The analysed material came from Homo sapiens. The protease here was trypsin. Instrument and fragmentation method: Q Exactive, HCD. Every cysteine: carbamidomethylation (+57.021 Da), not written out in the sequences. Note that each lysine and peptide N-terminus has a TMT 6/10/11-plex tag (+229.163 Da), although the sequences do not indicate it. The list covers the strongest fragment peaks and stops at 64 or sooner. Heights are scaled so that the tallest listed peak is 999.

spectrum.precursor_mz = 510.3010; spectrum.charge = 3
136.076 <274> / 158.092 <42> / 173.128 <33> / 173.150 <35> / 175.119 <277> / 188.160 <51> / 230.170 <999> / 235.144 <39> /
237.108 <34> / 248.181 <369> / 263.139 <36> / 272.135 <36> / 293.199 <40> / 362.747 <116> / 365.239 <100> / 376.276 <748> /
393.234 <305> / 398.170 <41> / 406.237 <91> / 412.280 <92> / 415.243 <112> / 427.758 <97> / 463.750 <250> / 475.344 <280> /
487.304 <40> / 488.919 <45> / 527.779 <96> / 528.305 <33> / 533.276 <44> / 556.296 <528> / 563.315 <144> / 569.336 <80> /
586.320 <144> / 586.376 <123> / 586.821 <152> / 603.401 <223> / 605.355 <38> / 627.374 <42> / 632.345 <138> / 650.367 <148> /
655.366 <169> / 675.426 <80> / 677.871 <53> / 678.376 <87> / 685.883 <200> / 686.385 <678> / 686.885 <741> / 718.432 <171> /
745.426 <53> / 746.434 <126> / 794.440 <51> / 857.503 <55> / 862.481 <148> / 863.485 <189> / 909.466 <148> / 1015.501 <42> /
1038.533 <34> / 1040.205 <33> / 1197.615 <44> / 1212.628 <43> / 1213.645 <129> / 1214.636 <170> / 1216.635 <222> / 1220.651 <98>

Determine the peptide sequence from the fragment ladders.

The 3+ precursor ion, m/z 510.3010, has neutral mass 1527.881 Da.

y ions in order from the C-terminus, measured from water plus a proton (19.018):
y1 376.276: +357.258 = K(+229.16)
y2 475.344: +99.068 = V
y3 603.401: +128.057 = Q
y4 718.432: +115.031 = D
MH+ minus the last y ion: 810.46 = a stretch of undetermined residues

b series, read from the N-terminus, starting from a proton (1.007):
b1 393.234: +392.227 = Y with the terminal +229.16
b2 556.296: +163.062 = Y
b3 655.366: +99.070 = V

Given the precursor mass, the b ion at 655.366 and the y ion at 718.432 break bonds that are 156.10 apart: R

Match = YYVRDQVK, mass (calc.) = 1527.882 Da.

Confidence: 99%
Assigned peaks: 376.276 y1; 475.344 y2; 603.401 y3; 718.432 y4; 487.304 y6(2+); 393.234 b1; 556.296 b2; 655.366 b3; 406.237 b4(2+); 463.750 b5(2+); 527.779 b6(2+); 586.376 y3-NH3; 857.503 y5-NH3; 794.440 b4-NH3; 909.466 b5-NH3; 365.239 a1; 528.305 a2; 627.374 a3; 136.076 imm. Y; 230.170 cleaved tag